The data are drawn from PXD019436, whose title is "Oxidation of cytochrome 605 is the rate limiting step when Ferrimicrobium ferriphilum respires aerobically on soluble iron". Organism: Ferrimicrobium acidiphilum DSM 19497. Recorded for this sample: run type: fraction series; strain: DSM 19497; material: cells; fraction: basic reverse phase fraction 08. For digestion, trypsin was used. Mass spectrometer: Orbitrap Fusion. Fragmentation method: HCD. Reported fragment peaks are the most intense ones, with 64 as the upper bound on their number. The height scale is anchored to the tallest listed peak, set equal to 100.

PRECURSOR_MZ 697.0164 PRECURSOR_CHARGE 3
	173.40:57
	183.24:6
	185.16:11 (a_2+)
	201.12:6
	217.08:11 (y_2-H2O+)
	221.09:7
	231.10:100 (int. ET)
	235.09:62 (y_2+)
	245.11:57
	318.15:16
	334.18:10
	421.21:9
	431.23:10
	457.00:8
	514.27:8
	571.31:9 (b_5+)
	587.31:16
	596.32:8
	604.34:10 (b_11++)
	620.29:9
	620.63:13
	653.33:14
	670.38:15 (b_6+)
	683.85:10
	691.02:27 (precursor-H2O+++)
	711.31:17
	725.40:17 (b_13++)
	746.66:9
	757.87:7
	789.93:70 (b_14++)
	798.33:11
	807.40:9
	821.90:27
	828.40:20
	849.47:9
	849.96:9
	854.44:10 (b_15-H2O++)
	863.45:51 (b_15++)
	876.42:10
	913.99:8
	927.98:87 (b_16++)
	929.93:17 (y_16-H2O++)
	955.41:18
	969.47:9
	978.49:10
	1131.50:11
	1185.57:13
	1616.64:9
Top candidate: LVKDDVLSSIHIEEFETD, strong
Molecular formula: C92H145N21O34 | Calculated mass: 2088.0263 Da | Cleavages seen: 7 of 17 | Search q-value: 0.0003 | Taxon: Ferrimicrobium acidiphilum